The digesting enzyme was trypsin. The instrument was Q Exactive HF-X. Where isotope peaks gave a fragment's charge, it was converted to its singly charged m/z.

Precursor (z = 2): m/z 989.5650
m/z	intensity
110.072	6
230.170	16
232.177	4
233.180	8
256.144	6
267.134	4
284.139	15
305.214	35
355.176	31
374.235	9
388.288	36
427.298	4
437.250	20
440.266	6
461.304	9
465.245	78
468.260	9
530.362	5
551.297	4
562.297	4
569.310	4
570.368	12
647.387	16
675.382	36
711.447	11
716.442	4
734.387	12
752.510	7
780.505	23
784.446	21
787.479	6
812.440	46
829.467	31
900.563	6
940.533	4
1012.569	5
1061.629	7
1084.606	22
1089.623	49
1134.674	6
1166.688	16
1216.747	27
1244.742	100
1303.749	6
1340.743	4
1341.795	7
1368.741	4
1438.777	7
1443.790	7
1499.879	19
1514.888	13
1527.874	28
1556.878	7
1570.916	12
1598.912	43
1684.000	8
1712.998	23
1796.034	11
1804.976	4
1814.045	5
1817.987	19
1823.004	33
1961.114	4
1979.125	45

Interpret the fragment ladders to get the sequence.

The neutral mass of the precursor (m/z 989.5650, 2+) is 1977.115 Da.

With water plus a proton (19.018) as the starting point, the y ladder from the C-terminus reads:
y2 267.134: +248.116 = tentatively F + T, order unknown
y? 734.387: +467.253 = a gap that this step does not resolve
y? 1166.688: +432.301 = K(+304.21)
y? 1303.749: +137.061 = H
What is left from the last y ion to MH+: 674.37 = a gap that this step does not resolve

b-ion series, N-terminus onward, starting at 1.007 (a proton):
b1 465.245: +464.238 = C(+57.02) with the terminal +304.21
b2 562.297: +97.052 = P
b3 675.382: +113.085 = L/I
b4 812.440: +137.058 = H
b5 1244.742: +432.302 = K(+304.21)
b6 1341.795: +97.053 = P
b7 1527.874: +186.079 = W
b8 1598.912: +71.038 = A
From the last b ion to the whole peptide (MH+, less water): 361.20 = a gap that this step does not resolve

From b 1598.912, y 267.134 and the neutral mass: 113.08 = L/I

From these steps alone: (tmtpro)-C(cam)PLHK(tmtpro)PWAL[gap 248.116]. I and L are not distinguished.

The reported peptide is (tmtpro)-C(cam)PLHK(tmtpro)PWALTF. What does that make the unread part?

Gap 248.116 -> TF (248.116)
Peptide mass: 1977.116 Da (calculated).

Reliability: almost certain, 99%
What each peak is: imm(H) (110.072) | y2 (267.134) | whole tag (305.214) | internal-PWA (355.176) | a1 (437.250) | b1 (465.245) | internal-PWAL (468.260) | b2 (562.297) | internal-PWALT (569.310) | a3 (647.387) | b3 (675.382) | internal-K(tmtpro)PW (716.442) | y6 (734.387) | internal-PLHK(tmtpro) (780.505) | a4 (784.446) | internal-K(tmtpro)PWA (787.479) | b4 (812.440) | y7 (1166.688) | a5 (1216.747) | b5 (1244.742) | y8 (1303.749) | b6 (1341.795) | a7 (1499.879) | b7 (1527.874) | a8 (1570.916) | b8 (1598.912)